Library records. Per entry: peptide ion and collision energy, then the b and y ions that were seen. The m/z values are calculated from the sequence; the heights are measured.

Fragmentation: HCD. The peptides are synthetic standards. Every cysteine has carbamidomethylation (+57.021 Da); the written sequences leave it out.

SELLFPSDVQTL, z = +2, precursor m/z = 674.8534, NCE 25
  132.1019 / 6 y1
  217.0819 / 17 b2
  233.1496 / 27 y2
  330.1660 / 50 b3
  361.2082 / 6 y3
  443.2500 / 37 b4
  590.3184 / 30 b5
  759.3883 / 100 y7
  889.4302 / 9 b8
  906.4567 / 32 y8
  988.4986 / 5 b9
  1019.5408 / 2 y9
  1116.5571 / 9 b10
  1217.6049 / 2 b11

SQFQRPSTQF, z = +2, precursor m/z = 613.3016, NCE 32
  166.0863 / 15 y1
  216.0979 / 78 b2
  294.1448 / 5 y2
  324.1666 / 1 b5^2+
  363.1663 / 8 b3
  368.1928 / 1 y6^2+
  395.1925 / 2 y3
  416.2090 / 1 b7^2+
  466.7329 / 3 b8^2+
  482.2245 / 1 y4
  491.2249 / 2 b4
  505.7563 / 1 y8^2+
  530.7621 / 4 b9^2+
  579.2773 / 12 y5
  647.3260 / 27 b5
  735.3784 / 21 y6
  744.3787 / 1 b6
  831.4108 / 6 b7
  863.4370 / 33 y7
  932.4584 / 17 b8
  1010.5054 / 100 y8
  1060.5171 / 10 b9

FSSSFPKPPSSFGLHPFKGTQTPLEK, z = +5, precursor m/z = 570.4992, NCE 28
  147.1128 / 12 y1
  235.1077 / 39 b2
  276.1554 / 3 y2
  322.1397 / 2 b3
  358.2029 / 1 y6^2+
  409.1718 / 2 b4
  415.8994 / 4 y11^3+
  439.7240 / 1 b8^2+
  461.5858 / 10 y12^3+
  486.2922 / 8 y4
  499.2804 / 2 y13^3+
  501.2849 / 2 y9^2+
  518.2876 / 24 y14^3+
  535.2683 / 2 b15^3+
  567.3104 / 14 y15^3+
  574.8192 / 11 y10^2+
  587.3399 / 4 y5
  596.3210 / 3 y16^3+
  623.3455 / 42 y11^2+
  625.3317 / 3 y17^3+
  657.6827 / 20 y18^3+
  678.3475 / 2 b19^3+
  690.0336 / 100 y19^3+
  691.8750 / 9 y12^2+
  715.3985 / 4 y6
  732.7319 / 8 y20^3+
  733.8694 / 4 b14^2+
  765.0828 / 22 y21^3+
  776.9277 / 7 y14^2+
  814.1057 / 10 y22^3+
  843.1163 / 11 y23^3+
  850.4620 / 4 y15^2+
  873.4677 / 5 y8
  893.9780 / 5 y16^2+
  937.4940 / 2 y17^2+
  986.0204 / 4 y18^2+
  1034.5468 / 15 y19^2+
  1245.6837 / 3 y11

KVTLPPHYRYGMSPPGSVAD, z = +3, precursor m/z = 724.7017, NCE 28
  134.0448 / 26 y1
  205.0819 / 59 y2
  228.1707 / 7 b2
  270.1812 / 7 b5^2+
  442.3024 / 14 b4
  545.2566 / 9 y6
  642.3093 / 16 y7
  722.3819 / 8 b12^2+
  765.8979 / 49 b13^2+
  814.4243 / 9 b14^2+
  865.9014 / 10 y16^2+
  891.4614 / 28 b16^2+
  934.9774 / 100 b17^2+
  984.5117 / 55 b18^2+